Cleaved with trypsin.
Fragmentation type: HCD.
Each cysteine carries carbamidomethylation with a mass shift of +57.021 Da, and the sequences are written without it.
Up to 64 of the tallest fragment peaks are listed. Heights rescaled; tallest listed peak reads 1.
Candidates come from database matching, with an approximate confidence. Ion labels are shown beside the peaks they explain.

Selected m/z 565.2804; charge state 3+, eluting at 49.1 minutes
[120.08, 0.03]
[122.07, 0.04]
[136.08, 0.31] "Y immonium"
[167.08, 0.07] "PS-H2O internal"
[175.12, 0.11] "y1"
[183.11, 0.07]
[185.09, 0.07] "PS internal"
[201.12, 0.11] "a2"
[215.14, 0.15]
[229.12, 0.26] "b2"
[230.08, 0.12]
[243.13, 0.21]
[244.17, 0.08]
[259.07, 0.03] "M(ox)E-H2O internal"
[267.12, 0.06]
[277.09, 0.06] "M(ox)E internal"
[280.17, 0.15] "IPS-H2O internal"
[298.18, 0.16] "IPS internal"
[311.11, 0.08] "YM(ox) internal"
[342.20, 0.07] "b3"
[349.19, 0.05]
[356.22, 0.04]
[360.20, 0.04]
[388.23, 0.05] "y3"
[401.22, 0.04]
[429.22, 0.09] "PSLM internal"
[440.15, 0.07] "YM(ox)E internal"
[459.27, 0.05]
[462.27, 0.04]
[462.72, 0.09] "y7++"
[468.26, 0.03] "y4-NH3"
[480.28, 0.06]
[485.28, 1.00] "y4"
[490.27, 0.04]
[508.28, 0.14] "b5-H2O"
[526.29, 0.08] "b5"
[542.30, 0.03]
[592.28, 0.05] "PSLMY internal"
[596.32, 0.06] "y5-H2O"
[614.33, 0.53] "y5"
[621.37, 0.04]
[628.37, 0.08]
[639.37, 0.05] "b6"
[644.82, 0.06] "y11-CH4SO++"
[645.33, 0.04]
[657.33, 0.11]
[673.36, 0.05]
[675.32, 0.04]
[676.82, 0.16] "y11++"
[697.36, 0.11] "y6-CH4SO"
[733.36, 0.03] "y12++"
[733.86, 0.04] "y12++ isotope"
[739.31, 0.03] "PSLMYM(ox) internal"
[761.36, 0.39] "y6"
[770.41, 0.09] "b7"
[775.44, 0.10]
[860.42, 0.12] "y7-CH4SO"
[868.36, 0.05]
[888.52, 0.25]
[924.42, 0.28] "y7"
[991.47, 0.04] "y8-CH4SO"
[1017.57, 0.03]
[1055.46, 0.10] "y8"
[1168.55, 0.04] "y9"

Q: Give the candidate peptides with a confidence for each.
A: {"IDIPSLMYM(ox)EPNVR": "very high, 99%"}